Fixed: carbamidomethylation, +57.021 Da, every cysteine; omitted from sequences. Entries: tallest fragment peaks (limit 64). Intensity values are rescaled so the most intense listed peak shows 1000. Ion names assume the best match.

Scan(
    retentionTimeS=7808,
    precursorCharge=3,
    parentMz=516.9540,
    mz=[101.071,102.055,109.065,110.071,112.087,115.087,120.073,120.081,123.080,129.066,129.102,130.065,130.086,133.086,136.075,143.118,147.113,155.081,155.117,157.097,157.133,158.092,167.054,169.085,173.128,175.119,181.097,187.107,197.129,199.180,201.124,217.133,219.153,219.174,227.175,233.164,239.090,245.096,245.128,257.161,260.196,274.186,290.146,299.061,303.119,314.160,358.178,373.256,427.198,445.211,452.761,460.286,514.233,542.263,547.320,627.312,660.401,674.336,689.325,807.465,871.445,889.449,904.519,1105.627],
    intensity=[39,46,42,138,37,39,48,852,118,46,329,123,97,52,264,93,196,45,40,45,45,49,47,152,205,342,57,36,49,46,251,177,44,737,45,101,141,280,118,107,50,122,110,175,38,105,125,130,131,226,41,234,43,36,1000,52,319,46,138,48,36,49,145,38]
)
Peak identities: imm(R-NH3) 112.087, imm(F) 120.081, y1-NH3 158.092, a2 173.128, y1 175.119, int SV 187.107, b2 201.124, int PF-CO 217.133, int PM(ox) 245.096, int PF 245.128, y2-NH3 257.161, y2 274.186, int PM(ox)L 358.178, y3 373.256, b4-H2O 427.198, b4 445.211, y8++ 452.761, y4 460.286, int PM(ox)LSP 542.263, y5 547.320, b6-H2O 627.312, y6 660.401, y7 807.465, b8-H2O 871.445, b8 889.449, y8 904.519
Possible peptides:
  ISPM(ox)LSPFISSVVR: 0.99
Modifications: oxidation on M4
Molecular formula: C70H117N17O20S
Monoisotopic mass: 1547.8382 Da
Error: +1.3 ppm
Share of listed intensity explained: 56%
Bond coverage: 10 of 13
Protein's organism: Homo sapiens
Order taken from the database: I1-S2, P3-M4, L5-S6

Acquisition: Organism: Homo sapiens. Conditions of this sample: strain: primary erythroid progenitor (CFU-E) cells; material: whole cell lysate; clinical group: healthy donor; treatment: unstimulated, growth factor deprived; method: label-free LC-MS/MS, Q Exactive. Digestion protease: trypsin. Fragmentation method: HCD.